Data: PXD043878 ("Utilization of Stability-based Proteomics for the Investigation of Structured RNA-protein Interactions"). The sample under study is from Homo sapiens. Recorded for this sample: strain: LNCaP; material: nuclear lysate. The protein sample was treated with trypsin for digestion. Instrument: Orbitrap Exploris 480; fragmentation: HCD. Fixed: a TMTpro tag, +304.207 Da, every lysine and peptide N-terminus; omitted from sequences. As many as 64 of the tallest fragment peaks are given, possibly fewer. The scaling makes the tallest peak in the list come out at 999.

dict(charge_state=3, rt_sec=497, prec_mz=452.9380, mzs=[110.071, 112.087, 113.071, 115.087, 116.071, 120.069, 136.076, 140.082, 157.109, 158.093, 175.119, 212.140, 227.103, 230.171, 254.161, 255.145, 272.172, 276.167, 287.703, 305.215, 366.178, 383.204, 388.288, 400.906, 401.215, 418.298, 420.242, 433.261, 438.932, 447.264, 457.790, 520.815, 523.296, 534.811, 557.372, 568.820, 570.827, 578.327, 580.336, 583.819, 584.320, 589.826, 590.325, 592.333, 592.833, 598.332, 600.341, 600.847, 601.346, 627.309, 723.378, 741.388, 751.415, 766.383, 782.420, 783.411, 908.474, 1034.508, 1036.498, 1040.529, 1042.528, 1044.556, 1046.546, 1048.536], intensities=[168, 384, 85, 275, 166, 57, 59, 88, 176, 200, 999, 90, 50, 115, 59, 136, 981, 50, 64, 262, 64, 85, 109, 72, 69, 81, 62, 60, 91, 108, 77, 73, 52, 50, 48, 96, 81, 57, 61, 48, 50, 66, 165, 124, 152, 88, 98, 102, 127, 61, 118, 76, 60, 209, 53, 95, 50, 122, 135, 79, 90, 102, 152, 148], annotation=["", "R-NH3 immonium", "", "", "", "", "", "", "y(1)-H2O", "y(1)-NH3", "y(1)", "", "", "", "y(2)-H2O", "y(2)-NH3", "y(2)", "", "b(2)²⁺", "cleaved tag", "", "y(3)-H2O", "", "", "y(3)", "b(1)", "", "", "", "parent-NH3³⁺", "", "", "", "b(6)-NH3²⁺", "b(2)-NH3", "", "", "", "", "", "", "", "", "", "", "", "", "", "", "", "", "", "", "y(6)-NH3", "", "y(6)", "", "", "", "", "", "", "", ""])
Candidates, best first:
* LRPEREPR (very high, 99%)
Modifications: only the fixed ones; Molecular formula: C52[13C]7H102N18[15N]2O16; Monoisotopic mass: 1355.7958 Da; Precursor error: -2.7 ppm; Matched intensity: 48%; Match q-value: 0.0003; Order not shown by the fragments: P3-R5